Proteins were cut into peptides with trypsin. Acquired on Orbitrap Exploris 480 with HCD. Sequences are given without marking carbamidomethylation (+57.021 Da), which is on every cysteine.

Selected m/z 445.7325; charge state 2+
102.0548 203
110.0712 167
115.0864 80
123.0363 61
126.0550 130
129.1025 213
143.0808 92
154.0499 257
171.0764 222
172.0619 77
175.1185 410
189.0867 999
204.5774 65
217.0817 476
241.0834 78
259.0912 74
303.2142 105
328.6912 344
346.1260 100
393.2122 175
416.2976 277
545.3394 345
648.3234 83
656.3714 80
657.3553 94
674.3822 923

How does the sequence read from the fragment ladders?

For the precursor at m/z 445.7325 in charge state 2+, the neutral mass is 889.450 Da.

The y series goes from the C-terminus, and its starting value is water plus a proton (19.018):
y1 175.1185: +156.1007 = R
y2 303.2142: +128.0957 = K
y3 416.2976: +113.0834 = L/I
y4 545.3394: +129.0418 = E
y5 674.3822: +129.0428 = E
Whole peptide (MH+) minus the last y ion: 216.08 = a gap that could be D + T, or E + S

From the N-terminus, the b series, with one proton (1.007) as its origin:
b2 217.0817: +216.0744 = a gap that could be D + T, or E + S
b3 346.1260: +129.0443 = E

Result: <gap 216.0744>EELKR, incomplete where a mass is shown. L stands for leucine or isoleucine, which have the same mass.

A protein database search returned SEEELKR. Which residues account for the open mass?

SE weighs 216.075, for the gap of 216.0744.
The peptide's calculated mass is 889.451 Da.

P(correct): 99%
Matched peaks:
y1+: 175.12
y2+: 303.21
y3+: 416.30
y4+: 545.34
y5+: 674.38
b2+: 217.08
b3+: 346.13
y5-H2O+: 656.37
y5-NH3+: 657.36
y5-H2O++: 328.69
y6-H2O++: 393.21
a2+: 189.09
int(EE-H2O): 241.08
int(EE): 259.09
imm(E): 102.05